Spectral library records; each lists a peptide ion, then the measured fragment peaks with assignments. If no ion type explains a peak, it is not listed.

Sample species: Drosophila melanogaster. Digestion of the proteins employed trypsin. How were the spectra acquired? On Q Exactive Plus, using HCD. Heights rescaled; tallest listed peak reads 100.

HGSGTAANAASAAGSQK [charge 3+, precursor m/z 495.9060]
110.072	24	immonium H
129.102	21	y1-H2O
143.081	8	internal AA
147.113	12	y1
159.076	8	internal GT
186.087	29	internal AN
212.103	12	internal GTA-H2O
230.113	8	internal GTA
257.125	13	internal AAN
275.172	7	y2
291.635	37	b7++
348.657	37	b8++
362.204	11	y3
375.662	24	b9-NH3++
384.175	74	b9++
419.225	29	y4
422.179	14	b5-H2O
440.189	13	b5
463.211	9	b11++
483.230	7	a6
490.262	41	y5
493.216	13	b6-H2O
511.226	66	b6
554.267	8	a7
561.300	41	y6
564.256	7	b7-H2O
582.263	54	b7
648.332	100	y7
696.308	74	b8
701.360	11	y8-H2O
719.368	61	y8
767.341	14	b9
790.405	21	y9
Posterior probability: 99%

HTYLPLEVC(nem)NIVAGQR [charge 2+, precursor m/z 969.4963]
136.076	11	immonium Y
175.119	13	y1
211.119	4	a2
228.135	5	internal NI
239.114	39	b2
265.119	5	internal TY
384.167	6	b3-H2O
402.177	18	b3
431.236	5	y4
487.267	11	a4
497.250	10	b4-H2O
515.262	41	b4
960.496	37	prec-H2O++
985.489	6	y8
1084.556	8	y9
1213.597	8	y10
1326.688	4	y11
1423.739	100	y12
1536.822	14	y13
1699.887	26	y14
1800.936	5	y15
Posterior probability: 99%

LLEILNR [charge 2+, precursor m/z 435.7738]
84.045	4	immonium E-H2O
86.097	100	immonium L/I
102.055	4	immonium E
175.119	10	y1
199.181	60	a2
215.139	4	internal LE-CO
227.176	22	b2
243.134	6	internal LE
272.136	3	y2-NH3
289.162	4	y2
356.218	5	b3
385.220	2	y3-NH3
402.247	11	y3
515.330	18	y4
626.362	4	y5-H2O
627.346	2	y5-NH3
644.373	53	y5
757.457	9	y6
Posterior probability: 98%

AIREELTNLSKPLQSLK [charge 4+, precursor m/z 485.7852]
147.113	15	y1
157.134	22	a2
200.140	16	internal NL-CO
216.098	16	internal TN
216.134	16	internal SK
228.134	10	internal NL
347.229	11	y3
407.227	11	b7++
407.262	11	y7++
481.283	10	prec-H2O++++
481.532	10	prec-NH3++++
507.322	24	y9++
555.831	14	y10-NH3++
564.343	34	y10++
571.319	11	a5
586.003	11	y15+++
586.338	14	y15+++ 13C
599.314	74	b5
614.866	17	y11++
685.424	100	y6
712.399	35	b6
795.438	11	b7-H2O
900.552	21	y8
927.489	12	b8
Posterior probability: 99%